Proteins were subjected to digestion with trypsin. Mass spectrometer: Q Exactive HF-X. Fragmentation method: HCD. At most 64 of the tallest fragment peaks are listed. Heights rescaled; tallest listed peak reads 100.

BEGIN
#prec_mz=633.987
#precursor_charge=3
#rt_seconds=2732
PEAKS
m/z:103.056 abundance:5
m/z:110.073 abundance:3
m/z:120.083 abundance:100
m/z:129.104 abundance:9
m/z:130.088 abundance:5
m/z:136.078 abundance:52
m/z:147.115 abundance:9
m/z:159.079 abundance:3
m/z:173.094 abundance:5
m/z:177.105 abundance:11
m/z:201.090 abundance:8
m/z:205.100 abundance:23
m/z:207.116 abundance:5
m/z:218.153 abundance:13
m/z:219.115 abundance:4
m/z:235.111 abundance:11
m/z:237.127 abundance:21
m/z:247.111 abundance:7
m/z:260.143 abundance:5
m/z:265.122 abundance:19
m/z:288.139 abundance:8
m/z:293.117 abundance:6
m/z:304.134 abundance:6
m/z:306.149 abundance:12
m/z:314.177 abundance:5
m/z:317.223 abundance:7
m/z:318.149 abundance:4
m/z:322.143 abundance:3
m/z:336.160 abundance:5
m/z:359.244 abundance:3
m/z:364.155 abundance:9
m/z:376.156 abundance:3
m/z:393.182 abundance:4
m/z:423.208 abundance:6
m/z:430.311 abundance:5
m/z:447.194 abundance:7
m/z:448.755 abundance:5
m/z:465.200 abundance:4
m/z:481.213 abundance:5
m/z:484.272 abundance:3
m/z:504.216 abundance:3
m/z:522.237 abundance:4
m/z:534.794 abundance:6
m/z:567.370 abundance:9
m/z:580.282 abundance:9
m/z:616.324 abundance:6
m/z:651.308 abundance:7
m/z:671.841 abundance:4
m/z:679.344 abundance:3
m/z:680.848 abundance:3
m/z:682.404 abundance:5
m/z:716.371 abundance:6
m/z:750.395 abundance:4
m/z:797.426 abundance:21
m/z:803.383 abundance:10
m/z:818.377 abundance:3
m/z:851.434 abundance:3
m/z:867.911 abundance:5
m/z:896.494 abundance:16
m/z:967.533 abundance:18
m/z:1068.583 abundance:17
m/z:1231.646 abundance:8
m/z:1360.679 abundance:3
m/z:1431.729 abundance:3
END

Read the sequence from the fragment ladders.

Precursor m/z = 633.987, charge = 3+, neutral mass = 1898.939 Da.

y series, read from the C-terminus, beginning at water plus a proton (19.018):
y1 147.115: +128.097 = K
y2 218.153: +71.038 = A
y3 317.223: +99.070 = V
y4 430.311: +113.088 = L/I
y5 567.370: +137.059 = H
y6 682.404: +115.034 = D
y7 797.426: +115.022 = D
y8 896.494: +99.068 = V
y9 967.533: +71.039 = A
y10 1068.583: +101.050 = T
y11 1231.646: +163.063 = Y
y12 1360.679: +129.033 = E
y13 1431.729: +71.050 = A
MH+ - last y ion: 468.22 = residues left unassigned

In the b series, reading runs from the N-terminus and begins at a proton (1.007):
b2 205.100: +204.093 = possibly F + G
b3 306.149: +101.049 = T

Across the two ladders, b 306.149 to the complement of y 1431.729: 163.08 = Y

These singly charged ions give only part of the sequence: (204.093 Da)TYAEYTAVDDHLVAK. Any L could be I.

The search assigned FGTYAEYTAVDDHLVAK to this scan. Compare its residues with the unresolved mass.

The gap of 204.093 is FG, calculated 204.090.
Calculated mass 1898.905 Da; observed 1898.939 Da.

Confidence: 99%
Assignments: 147.115 y1, 218.153 y2, 317.223 y3, 430.311 y4, 567.370 y5, 682.404 y6, 797.426 y7, 896.494 y8, 448.755 y8 2+, 967.533 y9, 484.272 y9 2+, 1068.583 y10, 534.794 y10 2+, 1231.646 y11, 616.324 y11 2+, 1360.679 y12, 680.848 y12 2+, 1431.729 y13, 716.371 y13 2+, 205.100 b2, 306.149 b3, 129.104 y1-H2O, 130.088 y1-NH3, 671.841 y12-H2O 2+, 288.139 b3-H2O, 522.237 b5-H2O, 177.105 a2, 159.079 internal GT, 173.094 internal TA, 201.090 internal AE, 207.116 internal YA-CO, 235.111 internal YA, 237.127 internal TY-CO, 247.111 internal TY-H2O, 265.122 internal TY, 293.117 internal EY, 304.134 internal GTY-H2O, 318.149 internal TYA-H2O, 322.143 internal GTY, 336.160 internal TYA, 364.155 internal YAE, 393.182 internal GTYA, 481.213 internal DDHL, 110.073 immonium H, 120.083 immonium F, 136.078 immonium Y